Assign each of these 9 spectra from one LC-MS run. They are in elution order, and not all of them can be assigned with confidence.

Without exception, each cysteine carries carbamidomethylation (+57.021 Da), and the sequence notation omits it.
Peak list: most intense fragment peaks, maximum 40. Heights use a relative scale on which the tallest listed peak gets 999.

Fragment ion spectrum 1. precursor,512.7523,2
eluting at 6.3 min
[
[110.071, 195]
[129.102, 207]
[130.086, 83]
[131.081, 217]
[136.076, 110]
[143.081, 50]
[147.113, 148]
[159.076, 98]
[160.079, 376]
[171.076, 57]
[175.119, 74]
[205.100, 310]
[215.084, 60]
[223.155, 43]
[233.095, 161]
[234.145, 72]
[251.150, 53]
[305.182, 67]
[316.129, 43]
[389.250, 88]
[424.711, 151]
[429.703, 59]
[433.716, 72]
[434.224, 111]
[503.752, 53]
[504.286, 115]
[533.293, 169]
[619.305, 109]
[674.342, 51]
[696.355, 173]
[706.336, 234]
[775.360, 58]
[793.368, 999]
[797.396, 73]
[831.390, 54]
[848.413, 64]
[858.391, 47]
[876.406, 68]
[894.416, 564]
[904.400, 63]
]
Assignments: 147.11 y1 +K, 234.15 y2 +S, 305.18 y3 +A, 434.22 y4 +E, 533.29 y5 +V, 696.36 y6 +Y, 797.40 y7 +T, 433.72 y8^2 +S[Dehydrated], 159.08 b2 +SA, 129.10 y1-18, 130.09 y1-17, 848.41 y8-18, 424.71 y8-18^2, 131.08 a2, 136.08 immonium Y
Best candidate: SAS[Dehydrated]TYVEASK - 75%; or SAST[Dehydrated]YVEASK - 15%
The doubt is over which residue is modified.

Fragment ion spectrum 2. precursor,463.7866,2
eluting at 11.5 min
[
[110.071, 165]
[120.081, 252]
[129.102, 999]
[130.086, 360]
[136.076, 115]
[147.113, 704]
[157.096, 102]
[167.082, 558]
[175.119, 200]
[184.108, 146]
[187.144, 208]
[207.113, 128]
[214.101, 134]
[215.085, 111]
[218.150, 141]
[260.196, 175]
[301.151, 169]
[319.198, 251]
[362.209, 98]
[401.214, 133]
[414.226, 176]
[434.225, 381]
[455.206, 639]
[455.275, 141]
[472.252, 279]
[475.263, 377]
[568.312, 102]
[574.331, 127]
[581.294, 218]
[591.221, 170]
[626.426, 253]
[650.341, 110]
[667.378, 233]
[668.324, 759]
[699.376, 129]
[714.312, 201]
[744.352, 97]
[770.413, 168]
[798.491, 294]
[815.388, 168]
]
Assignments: 147.11 y1 +K, 260.20 y2 +L, 626.43 y6, 301.15 b3 +KGD, 568.31 b6 +PVA, 667.38 b7 +V, 129.10 y1-18, 130.09 y1-17, 455.28 prec-17^2
Best candidate: KGDPVAVLK - 98%

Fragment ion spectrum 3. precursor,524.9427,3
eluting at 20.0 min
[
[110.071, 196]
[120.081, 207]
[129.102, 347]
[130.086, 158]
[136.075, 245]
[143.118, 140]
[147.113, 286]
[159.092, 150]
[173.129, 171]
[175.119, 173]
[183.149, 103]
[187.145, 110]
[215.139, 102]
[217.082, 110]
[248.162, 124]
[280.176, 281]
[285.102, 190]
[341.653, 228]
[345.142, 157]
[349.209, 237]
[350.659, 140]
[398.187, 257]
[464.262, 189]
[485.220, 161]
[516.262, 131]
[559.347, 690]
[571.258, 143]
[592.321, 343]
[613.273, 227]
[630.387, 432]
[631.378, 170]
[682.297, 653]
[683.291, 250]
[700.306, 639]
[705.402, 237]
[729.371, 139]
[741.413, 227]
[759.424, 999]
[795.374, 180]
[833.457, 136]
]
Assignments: 147.11 y1 +K, 248.16 y2 +T, 349.21 y3 +T, 559.35 y5 +PL, 280.18 y5^2, 630.39 y6 +A, 759.42 y7 +E, 285.10 b2 +M[Oxidation]H, 398.19 b3 +I, 485.22 b4 +S, 613.27 b5 +Q, 700.31 b6 +S, 350.66 b6^2, 129.10 y1-18, 130.09 y1-17, 741.41 y7-18, 682.30 b6-18, 683.29 b6-17, 341.65 b6-18^2, 795.37 b7-18, 187.15 internal LT-28, 215.14 internal LT, 110.07 immonium H
Best candidate: M[Oxidation]HISQSIEAPLTTK via the M+1 peak - 99%

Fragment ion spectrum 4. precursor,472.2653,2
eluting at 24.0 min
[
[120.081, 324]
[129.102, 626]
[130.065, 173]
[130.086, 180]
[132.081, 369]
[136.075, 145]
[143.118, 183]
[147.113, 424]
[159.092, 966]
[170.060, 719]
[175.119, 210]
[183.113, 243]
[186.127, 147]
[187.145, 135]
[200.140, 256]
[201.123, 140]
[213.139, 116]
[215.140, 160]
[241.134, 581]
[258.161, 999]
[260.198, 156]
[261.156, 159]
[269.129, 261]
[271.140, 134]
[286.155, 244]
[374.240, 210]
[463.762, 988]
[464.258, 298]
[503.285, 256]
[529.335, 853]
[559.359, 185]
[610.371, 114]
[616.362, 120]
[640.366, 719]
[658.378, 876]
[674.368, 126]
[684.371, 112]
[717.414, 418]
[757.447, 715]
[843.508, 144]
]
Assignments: 147.11 y1 +K, 260.20 y2 +I, 529.34 y5 +PAT, 658.38 y6 +E, 757.45 y7 +V, 286.16 b2 +WV, 129.10 y1-18, 130.09 y1-17, 640.37 y6-18, 258.16 a2, 187.15 internal TI-28, 215.14 internal TI, 159.09 immonium W
Best candidate: WVEPATIK - 99%

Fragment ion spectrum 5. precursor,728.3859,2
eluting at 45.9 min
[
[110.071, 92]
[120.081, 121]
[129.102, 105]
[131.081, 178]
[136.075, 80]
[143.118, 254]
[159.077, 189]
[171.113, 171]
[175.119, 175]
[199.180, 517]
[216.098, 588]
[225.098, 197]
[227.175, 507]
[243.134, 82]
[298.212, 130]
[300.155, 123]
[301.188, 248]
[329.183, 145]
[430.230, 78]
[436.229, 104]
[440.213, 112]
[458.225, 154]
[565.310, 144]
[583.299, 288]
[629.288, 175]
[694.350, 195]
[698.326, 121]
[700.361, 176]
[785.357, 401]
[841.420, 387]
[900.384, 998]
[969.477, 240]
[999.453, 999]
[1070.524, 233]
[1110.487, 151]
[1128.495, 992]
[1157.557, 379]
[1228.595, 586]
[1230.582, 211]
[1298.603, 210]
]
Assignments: 175.12 y1 +R, 565.31 y5, 694.35 y6 +E, 841.42 y7 +F, 969.48 y8 +Q, 1070.52 y9 +T, 1157.56 y10 +S, 1228.60 y11 +A, 227.18 b2 +IL, 298.21 b3 +A, 199.18 a2, 120.08 immonium F
Best candidate: ILASTQFEATFAR via the M+1 peak - 99%

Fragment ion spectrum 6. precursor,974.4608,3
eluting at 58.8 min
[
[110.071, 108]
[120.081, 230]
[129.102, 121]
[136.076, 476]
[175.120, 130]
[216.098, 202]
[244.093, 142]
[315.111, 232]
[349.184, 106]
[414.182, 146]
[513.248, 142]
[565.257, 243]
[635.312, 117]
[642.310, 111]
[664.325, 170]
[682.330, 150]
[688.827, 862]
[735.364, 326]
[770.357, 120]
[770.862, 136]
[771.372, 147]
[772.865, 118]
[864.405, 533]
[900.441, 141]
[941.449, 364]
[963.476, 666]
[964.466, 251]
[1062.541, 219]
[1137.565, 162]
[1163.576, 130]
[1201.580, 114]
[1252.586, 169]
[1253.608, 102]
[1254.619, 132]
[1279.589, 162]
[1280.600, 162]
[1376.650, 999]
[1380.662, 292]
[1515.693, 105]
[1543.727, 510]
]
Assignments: 175.12 y1 +R, 349.18 y3 +SS, 565.26 y5 +TD, 664.33 y6 +V, 735.36 y7 +A, 864.41 y8 +E, 963.48 y9 +V, 1062.54 y10 +V, 1279.59 y12 +GC, 1376.65 y13 +P, 688.83 y13^2, 770.36 y14^2 +Y, 216.10 b2 +NT, 941.45 b9, 1137.57 b11 +PV, 1252.59 b12 +D, 1380.66 b13 +Q, 1543.73 b14 +Y, 244.09 internal DQ, 315.11 internal PGC, 414.18 internal PGCV, 513.25 internal PGCVV, 110.07 immonium H, 120.08 immonium F, 136.08 immonium Y, 770.86 y14^2 M+1, 1280.60 y12 M+1
Best candidate: NTGELFAHAPVDQYPGCVVEAVTDSSR via the M+2 peak - 99%

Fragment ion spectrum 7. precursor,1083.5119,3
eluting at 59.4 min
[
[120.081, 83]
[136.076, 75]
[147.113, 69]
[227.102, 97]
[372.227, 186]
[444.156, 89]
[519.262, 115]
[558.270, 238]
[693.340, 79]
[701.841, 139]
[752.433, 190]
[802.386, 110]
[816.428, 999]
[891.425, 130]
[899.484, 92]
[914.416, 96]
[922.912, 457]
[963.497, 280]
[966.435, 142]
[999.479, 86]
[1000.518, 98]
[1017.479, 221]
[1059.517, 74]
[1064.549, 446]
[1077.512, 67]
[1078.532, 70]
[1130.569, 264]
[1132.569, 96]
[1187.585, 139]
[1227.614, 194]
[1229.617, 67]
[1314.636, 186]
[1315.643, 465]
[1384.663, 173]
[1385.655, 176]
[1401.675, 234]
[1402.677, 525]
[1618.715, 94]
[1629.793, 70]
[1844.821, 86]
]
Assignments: 147.11 y1 +K, 372.23 y4 +GPA, 519.26 y5 +M[Oxidation], 816.43 y8 +PSL, 963.50 y9 +F, 1064.55 y10 +T, 1227.61 y11 +Y, 1314.64 y12 +S, 1401.68 y13 +S, 1618.72 y15 +GC, 1844.82 y17 +PE, 922.91 y17^2, 966.44 y18^2 +S, 558.27 b5, 802.39 b7 +PF, 1017.48 b9 +SQ, 1130.57 b10 +L, 1187.59 b11 +G, 1315.64 b12 +Q, 1402.68 b13 +S, 701.84 b13^2, 752.43 y8-64, 999.48 b9-18, 1384.66 b13-18, 1385.66 b13-17, 914.42 b17-18^2, 227.10 internal PE, 444.16 internal PEGC, 120.08 immonium F, 136.08 immonium Y
Best candidate: ATFHTPFSQLGQSPEGCSSYTFPSLM[Oxidation]GPAK via the M+2 peak - 90%

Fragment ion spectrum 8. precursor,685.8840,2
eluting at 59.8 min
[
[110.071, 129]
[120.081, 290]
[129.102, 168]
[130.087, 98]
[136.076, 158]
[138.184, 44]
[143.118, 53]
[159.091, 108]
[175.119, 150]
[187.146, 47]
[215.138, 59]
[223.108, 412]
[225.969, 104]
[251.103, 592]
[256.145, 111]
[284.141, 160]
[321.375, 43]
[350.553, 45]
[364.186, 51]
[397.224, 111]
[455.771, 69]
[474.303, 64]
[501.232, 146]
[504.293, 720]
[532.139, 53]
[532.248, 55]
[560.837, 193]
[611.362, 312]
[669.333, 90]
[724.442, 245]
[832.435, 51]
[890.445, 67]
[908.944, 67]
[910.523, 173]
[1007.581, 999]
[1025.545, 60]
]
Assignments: 175.12 y1 +R, 474.30 y4 +SVI, 611.36 y5 +H, 724.44 y6 +I, 910.52 y7 +W, 455.77 y7^2, 1007.58 y8 +P, 504.29 y8^2, 560.84 y9^2 +L, 251.10 b2 +SY, 364.19 b3 +L, 223.11 a2, 256.15 internal PW-28, 284.14 internal PW, 397.22 internal LPW, 110.07 immonium H, 136.08 immonium Y, 159.09 immonium W
Best candidate: SYLPWIHSVIR - 99%

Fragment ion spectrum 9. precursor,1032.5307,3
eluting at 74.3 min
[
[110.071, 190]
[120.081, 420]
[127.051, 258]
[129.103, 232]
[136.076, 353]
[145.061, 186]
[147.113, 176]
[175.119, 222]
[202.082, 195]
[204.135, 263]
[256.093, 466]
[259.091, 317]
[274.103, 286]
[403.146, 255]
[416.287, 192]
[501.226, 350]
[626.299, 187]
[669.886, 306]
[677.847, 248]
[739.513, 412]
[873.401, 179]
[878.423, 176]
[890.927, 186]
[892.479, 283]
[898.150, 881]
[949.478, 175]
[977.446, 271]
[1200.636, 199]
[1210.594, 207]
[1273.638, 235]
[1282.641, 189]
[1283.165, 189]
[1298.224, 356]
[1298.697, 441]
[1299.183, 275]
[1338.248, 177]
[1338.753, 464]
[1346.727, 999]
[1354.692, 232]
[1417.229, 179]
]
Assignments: 147.11 y1 +K, 204.14 y2 +G, 416.29 y4 +LV, 739.51 y7 +PLL, 1338.75 y13, 669.89 y13^2, 949.48 y18^2, 1200.64 y22^2, 1298.70 y24^2 +PV, 145.06 b2 +GS, 274.10 b3 +E, 403.15 b4 +E, 129.10 y1-18, 127.05 b2-18, 256.09 b3-18, 259.09 internal EE, 110.07 immonium H, 120.08 immonium F, 136.08 immonium Y
Best candidate: GSEEPPVFLELHYN[Deamidated]GSPDSTQAPLLLVGK - 55%; or GSEEPPVFLELHYNGSPDSTQAPLLLVGK via the M+1 peak - 35%
A deamidated peptide is hard to tell from a heavier isotope of the unmodified one.

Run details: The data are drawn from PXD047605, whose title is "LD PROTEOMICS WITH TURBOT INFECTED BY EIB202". The biological source of the sample is Scophthalmus maximus. Peptides were produced with trypsin as the protease. The spectra come from Q Exactive HF, and fragmentation was by HCD.